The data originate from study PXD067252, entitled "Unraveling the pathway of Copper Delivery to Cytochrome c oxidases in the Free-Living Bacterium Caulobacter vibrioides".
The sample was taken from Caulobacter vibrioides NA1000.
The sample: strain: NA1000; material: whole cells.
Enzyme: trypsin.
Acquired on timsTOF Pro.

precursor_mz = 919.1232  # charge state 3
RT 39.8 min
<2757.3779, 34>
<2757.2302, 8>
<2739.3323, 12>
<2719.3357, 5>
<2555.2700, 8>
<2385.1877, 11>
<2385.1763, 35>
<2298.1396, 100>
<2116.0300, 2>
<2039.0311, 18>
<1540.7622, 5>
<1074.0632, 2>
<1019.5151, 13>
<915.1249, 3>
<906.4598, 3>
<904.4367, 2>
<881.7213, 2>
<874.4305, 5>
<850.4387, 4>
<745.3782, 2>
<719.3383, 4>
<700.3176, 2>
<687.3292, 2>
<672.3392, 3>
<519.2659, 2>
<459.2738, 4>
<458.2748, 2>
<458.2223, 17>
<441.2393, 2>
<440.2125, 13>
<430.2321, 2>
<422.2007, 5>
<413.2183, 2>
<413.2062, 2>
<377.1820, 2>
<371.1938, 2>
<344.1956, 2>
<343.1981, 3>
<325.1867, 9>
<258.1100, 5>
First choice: EAGLSPYPELSAPAHFTIESAEPSVR
Confidence: fairly confident
Elemental formula: C123H187N31O41 | Share of listed intensity explained: 62% | Bond coverage: 10 of 25 | Protein match: LacI-family transcriptional regulator SucR (CCNA_01195, A0A0H3C7J3) | Neutral mass: 2754.348 Da | Residues whose order the peaks leave open: E1-A2, P6-Y7, P8-E9, L10-A12, P13-I18, S20-E22, P23-R26
Fragment matches:
258.11,b3
343.20,a4
344.20,y3-NH3
371.19,b4
413.21,int(EPSV)
430.23,a5
440.21,b5-H2O
441.24,y4-NH3
458.22,b5
458.27,y4
700.32,b7-H2O
745.38,y7
874.43,y8
906.46,y17^2
1019.52,y19^2
1540.76,y14
2298.14,y21
2385.18,y22
2555.27,y24